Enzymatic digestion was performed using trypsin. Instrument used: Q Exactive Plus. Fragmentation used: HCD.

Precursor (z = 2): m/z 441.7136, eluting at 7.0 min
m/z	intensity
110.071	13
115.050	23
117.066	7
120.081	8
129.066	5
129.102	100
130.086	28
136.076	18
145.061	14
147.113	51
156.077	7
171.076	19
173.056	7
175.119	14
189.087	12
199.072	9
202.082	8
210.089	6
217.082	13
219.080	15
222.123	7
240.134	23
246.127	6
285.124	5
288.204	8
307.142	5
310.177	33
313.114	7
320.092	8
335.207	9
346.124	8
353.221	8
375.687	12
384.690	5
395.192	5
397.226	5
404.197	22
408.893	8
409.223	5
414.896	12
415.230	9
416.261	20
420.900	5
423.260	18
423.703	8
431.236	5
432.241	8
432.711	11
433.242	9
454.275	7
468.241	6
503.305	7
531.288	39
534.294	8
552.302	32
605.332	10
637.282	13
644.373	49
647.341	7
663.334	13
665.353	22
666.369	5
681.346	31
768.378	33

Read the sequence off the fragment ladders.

With m/z 441.7136 and charge 2+, the precursor has a neutral mass of 881.413 Da.

y series, read from the C-terminus, starting from water plus a proton (19.018):
y1 147.113: +128.095 = K
y2 310.177: +163.064 = Y
y3 423.260: +113.083 = L/I
y4 552.302: +129.042 = E
y5 681.346: +129.044 = E
y6 768.378: +87.032 = S
Last y -> MH+ (whole peptide): 114.04 = N

We match the spectrum to NSEELYK, calculated mass 881.413 Da. Caveat: nothing in these steps tells L from I.

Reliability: 99%
Marked peaks:
| m/z | ion |
|---|---|
| 129.102 | y1-H2O |
| 130.086 | y1-NH3 |
| 136.076 | imm(Y) |
| 147.113 | y1 |
| 202.082 | b2 |
| 310.177 | y2 |
| 313.114 | b3-H2O |
| 346.124 | internal SEE |
| 375.687 | y6-H2O++ |
| 384.690 | y6++ |
| 423.260 | y3 |
| 432.711 | precursor-H2O++ |
| 534.294 | y4-H2O |
| 552.302 | y4 |
| 663.334 | y5-H2O |
| 681.346 | y5 |
| 768.378 | y6 |